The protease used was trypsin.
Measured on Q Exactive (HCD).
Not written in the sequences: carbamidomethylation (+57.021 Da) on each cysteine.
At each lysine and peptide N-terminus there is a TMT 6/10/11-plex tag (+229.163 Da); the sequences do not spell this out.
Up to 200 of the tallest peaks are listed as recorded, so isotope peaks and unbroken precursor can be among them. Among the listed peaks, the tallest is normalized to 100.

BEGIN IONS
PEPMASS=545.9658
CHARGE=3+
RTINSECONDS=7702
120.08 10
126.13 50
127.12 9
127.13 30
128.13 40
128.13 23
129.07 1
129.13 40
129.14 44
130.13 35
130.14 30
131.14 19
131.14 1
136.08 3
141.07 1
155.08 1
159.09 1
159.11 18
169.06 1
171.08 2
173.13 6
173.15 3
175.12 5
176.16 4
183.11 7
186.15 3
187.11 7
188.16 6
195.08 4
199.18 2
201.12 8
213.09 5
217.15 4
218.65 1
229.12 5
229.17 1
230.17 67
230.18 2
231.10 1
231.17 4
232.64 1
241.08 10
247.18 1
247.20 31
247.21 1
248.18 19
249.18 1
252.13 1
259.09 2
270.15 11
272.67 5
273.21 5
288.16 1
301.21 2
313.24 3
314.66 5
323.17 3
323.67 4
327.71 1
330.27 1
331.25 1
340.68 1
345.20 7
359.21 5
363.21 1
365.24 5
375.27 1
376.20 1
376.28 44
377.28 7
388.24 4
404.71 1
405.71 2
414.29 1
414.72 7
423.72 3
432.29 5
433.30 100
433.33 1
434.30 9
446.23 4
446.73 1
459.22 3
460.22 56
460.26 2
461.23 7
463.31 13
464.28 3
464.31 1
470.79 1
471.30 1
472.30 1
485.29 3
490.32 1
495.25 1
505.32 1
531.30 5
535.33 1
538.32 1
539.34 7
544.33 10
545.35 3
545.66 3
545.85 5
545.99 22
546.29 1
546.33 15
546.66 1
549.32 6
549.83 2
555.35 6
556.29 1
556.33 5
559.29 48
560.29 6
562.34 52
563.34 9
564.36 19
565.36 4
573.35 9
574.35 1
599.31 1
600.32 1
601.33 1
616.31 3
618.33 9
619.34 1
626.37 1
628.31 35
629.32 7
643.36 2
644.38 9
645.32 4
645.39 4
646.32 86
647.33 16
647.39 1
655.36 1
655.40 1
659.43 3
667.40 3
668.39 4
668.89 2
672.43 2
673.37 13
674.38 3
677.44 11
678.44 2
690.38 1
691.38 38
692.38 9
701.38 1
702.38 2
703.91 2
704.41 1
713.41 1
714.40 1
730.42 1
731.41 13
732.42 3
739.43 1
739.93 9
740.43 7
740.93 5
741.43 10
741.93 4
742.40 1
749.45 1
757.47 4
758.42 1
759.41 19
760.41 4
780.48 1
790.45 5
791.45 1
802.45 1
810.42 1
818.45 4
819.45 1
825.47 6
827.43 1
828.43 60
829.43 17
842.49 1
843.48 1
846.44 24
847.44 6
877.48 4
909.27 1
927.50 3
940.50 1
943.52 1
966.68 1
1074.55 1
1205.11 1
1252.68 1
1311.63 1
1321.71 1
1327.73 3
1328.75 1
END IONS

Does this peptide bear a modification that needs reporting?
None to report.

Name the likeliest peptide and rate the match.
DDVSISVEEGK
Match probability: 99%
Runners-up: n/a

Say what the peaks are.
433.30 [y2], 646.32 [b4], 230.17 [whole tag], 828.43 [b6-H2O], 460.22 [b2], 562.34 [y3], 126.13 [tag reporter], 559.29 [b3], 376.28 [y1], 129.14 [tag reporter], 129.13 [tag reporter], 128.13 [tag reporter], 691.38 [y4], 628.31 [b4-H2O], 130.13 [tag reporter], 127.13 [tag reporter], 130.14 [tag reporter], 846.44 [b6], 128.13 [tag reporter], 759.41 [b5], 131.14 [tag reporter], 159.11 [int VS-CO], 829.43 [b6-H2O M+1], 647.33 [b4 M+1], 673.37 [y4-H2O], 731.41 [a5], 270.15 [int SIS-H2O], 544.33 [y3-H2O], 241.08 [int EE-H2O], 127.12 [tag reporter], 434.30 [y2 M+1], 563.34 [y3 M+1], 692.38 [y4 M+1], 618.33 [a4], 201.12 [int SI], 461.23 [b2 M+1], 183.11 [int SI-H2O], 629.32 [b4-H2O M+1], 345.20 [b1], 377.28 [y1 M+1], 187.11 [int VS], 560.29 [b3 M+1], 847.44 [b6 M+1], 173.13 [int SI-CO], 790.45 [y5], 229.12 [int VE], 531.30 [a3], 272.67 [y3-H2O²⁺], 877.48 [y6], 231.17 [whole tag M+1], 818.45 [prec²⁺], 217.15 [y2²⁺], 760.41 [b5 M+1], 927.50 [b7-H2O], 732.42 [a5 M+1], 674.38 [y4-H2O M+1], 259.09 [int EE], 1074.55 [b8], 619.34 [a4 M+1], 131.14 [tag reporter], 288.16 [int SIS], 231.10 [int EE-CO]

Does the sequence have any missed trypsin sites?
No missed sites.

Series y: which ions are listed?
y1, y2, y3, y4, y5 and y6.

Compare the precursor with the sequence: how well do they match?
The error is -0.8 ppm relative to the theoretical m/z of 545.9662.

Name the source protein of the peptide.
Bifunctional glutamate/proline--tRNA ligase (EPRS1, P07814), residues 26 to 36.